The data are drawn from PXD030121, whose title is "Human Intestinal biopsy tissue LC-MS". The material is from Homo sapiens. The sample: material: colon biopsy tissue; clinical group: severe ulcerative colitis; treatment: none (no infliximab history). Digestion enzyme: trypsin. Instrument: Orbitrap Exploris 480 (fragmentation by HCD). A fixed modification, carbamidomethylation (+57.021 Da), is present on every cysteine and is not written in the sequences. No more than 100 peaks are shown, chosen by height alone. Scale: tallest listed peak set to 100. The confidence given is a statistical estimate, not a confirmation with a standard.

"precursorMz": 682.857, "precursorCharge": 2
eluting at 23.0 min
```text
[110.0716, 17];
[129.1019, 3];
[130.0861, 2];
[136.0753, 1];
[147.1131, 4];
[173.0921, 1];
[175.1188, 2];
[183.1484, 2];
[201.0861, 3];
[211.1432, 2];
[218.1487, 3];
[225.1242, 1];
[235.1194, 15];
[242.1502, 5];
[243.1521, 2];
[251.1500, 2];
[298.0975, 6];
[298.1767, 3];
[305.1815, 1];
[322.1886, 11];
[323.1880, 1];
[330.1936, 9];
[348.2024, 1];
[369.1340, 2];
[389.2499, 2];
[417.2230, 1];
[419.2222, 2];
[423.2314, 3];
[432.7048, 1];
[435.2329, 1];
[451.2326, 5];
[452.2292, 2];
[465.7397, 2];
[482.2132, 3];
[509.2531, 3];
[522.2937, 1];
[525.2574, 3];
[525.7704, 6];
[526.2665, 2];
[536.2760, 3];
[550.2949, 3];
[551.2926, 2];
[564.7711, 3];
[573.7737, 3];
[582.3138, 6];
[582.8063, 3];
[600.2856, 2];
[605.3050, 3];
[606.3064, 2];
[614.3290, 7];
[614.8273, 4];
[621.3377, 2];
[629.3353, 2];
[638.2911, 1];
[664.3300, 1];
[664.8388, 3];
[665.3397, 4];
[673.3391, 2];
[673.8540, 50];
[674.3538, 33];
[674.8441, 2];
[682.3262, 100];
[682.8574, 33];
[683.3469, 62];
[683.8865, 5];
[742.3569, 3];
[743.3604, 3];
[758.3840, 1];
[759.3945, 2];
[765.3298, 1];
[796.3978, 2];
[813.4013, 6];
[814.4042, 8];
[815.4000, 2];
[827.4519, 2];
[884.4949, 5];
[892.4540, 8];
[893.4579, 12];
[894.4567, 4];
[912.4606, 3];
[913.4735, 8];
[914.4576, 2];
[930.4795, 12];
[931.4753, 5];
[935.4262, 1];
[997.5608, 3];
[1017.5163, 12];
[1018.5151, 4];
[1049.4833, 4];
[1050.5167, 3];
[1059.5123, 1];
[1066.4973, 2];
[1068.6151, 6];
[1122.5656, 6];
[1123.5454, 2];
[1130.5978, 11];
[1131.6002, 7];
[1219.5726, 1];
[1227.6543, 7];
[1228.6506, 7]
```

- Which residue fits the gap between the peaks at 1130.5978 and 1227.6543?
  gap=97.0565; residue=proline (P); residue mass=97.0528

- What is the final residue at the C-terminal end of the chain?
  Arginine [R].

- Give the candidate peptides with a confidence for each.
  1. HPLSPGFGAAGTPR (99%)

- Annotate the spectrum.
  175.1188	y1+
629.3353	y7+
417.2230	y9++
930.4795	y10+
465.7397	y10++
1017.5163	y11+
509.2531	y11++
1130.5978	y12+
1227.6543	y13+
614.3290	y13++
235.1194	b2+
348.2024	b3+
435.2329	b4+
758.3840	y8-H2O+
912.4606	y10-H2O+
330.1936	b3-H2O+
673.8540	p-H2O++
682.8574	p++
298.1767	internal PLS
110.0716	H immonium
614.8273	y13++ M+1
674.3538	p-H2O++ M+1
931.4753	y10+ M+1
1018.5151	y11+ M+1
1131.6002	y12+ M+1
1228.6506	y13+ M+1